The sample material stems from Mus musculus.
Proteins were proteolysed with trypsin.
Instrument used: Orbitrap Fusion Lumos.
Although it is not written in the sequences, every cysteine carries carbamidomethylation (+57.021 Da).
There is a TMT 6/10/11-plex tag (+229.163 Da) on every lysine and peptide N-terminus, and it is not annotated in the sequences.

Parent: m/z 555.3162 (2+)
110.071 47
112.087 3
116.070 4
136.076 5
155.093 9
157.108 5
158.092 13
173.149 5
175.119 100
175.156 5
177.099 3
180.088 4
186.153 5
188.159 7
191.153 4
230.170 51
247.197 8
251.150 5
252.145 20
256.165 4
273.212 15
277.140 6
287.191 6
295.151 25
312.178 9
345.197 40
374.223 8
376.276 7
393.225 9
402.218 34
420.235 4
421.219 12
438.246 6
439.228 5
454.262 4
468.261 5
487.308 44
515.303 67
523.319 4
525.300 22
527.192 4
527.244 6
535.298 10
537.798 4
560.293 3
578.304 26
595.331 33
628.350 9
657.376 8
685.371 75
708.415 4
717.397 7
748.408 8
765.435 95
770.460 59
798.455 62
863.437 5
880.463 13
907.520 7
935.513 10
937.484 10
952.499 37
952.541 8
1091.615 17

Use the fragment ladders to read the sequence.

The precursor sits at m/z 555.3162 with charge 2+, so the neutral mass is 1108.618 Da.

y series | from C-terminus | start H2O + H+ (19.018):
y1 175.119: +156.101 = R
y2 312.178: +137.059 = H
y 595.331: +283.153 = residues left unassigned
y 708.415: +113.084 = L/I
y 765.435: +57.020 = G
The gap from the last y ion to the whole peptide (MH+) is 344.19, which corresponds to D with the terminal +229.16

From the N-terminus, the b series, with one proton (1.007) as its origin:
b1 345.197: +344.190 = D with the terminal +229.16
b2 402.218: +57.021 = G
b3 515.303: +113.085 = L/I
b4 628.350: +113.047 = P(+15.99)
b5 685.371: +57.021 = G
b6 798.455: +113.084 = L/I
b7 935.513: +137.058 = H
Subtract the last b ion from the whole peptide (MH+, less water): 156.10 = R

The spectrum matches DGLP[Oxidation]GLHR, whose calculated mass is 1108.619 Da. The mass differences alone cannot distinguish L from I.

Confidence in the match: 90%
Assigned peaks:
ion	m/z
Imm-H	110.071
Imm-R-NH3	112.087
y1-H2O	157.108
y1-NH3	158.092
y1	175.119
cleaved tag	230.170
int LH	251.150
y2-NH3	295.151
y2	312.178
b1	345.197
a2	374.223
b2	402.218
int P[Oxidation]GLH	421.219
b7^2	468.261
a3	487.308
b3	515.303
y5-NH3	578.304
y5	595.331
b4	628.350
a5	657.376
b5	685.371
y6	708.415
y7-NH3	748.408
y7	765.435
a6	770.460
b6	798.455
a7	907.520
b7	935.513